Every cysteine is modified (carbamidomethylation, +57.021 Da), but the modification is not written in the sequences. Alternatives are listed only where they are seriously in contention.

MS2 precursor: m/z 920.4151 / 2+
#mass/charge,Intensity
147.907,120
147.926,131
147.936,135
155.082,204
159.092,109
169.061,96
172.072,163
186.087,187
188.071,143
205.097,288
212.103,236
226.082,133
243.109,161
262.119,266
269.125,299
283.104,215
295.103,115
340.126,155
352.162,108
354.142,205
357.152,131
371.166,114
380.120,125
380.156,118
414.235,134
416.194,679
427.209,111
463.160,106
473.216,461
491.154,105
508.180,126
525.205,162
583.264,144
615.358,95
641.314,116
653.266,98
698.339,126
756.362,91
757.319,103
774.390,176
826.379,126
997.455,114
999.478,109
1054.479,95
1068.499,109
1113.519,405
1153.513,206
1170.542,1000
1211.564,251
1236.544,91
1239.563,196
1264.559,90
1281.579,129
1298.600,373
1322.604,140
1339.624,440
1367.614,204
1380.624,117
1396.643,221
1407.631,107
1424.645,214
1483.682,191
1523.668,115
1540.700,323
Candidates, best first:
  GNQGGQQGGGRGGQQGPGGW - 99%
Modifications: none
Formula: C73H110N30O27
Calculated mass: 1838.8157 Da
Error: -0.0 ppm
Intensity explained: 70%
Protein match: Glycine-rich cell wall structural protein 1.8-like (grsp-2, H2FLG9)
Species: Caenorhabditis elegans
Neutral mass: 1838.816 Da
Annotation:
y1: 205.097
y2: 262.119
y4: 416.194
y5: 473.216
y10: 999.478
y12: 1113.519
y13: 1170.542
y14: 1298.600
y16: 1483.682
y17: 1540.700
b2: 172.072
b4: 357.152
b11: 997.455
b12: 1054.479
b14: 1239.563
b15: 1367.614
b16: 1424.645
y13-NH3: 1153.513
y14-NH3: 1281.579
y17-NH3: 1523.668
b3-NH3: 283.104
b4-NH3: 340.126
b6-NH3: 525.205
b7-NH3: 653.266
a14: 1211.564
a15: 1339.624
a16: 1396.643
GP internal: 155.082
QG internal: 186.087
GPG internal: 212.103
NQ internal: 243.109
GPGG internal: 269.125
QGGQ internal: 371.166
imm. W: 159.092

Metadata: Origin (species): Caenorhabditis elegans. The sample: strain: syp-4::ha(ie29); gfp::cosa-1(meIs8); genotype: HA-tagged SYP-4, GFP-tagged COSA-1; material: meiotic nuclei from germline; time: young adult (48 hours after L1); medium: peptone-enriched nematode growth medium with E. coli OP50; treatment: bait: anti-HA antibody (SYP-4::HA); extract: anti-HA immunoprecipitation, in-gel digestion. Digestion was done with chymotrypsin.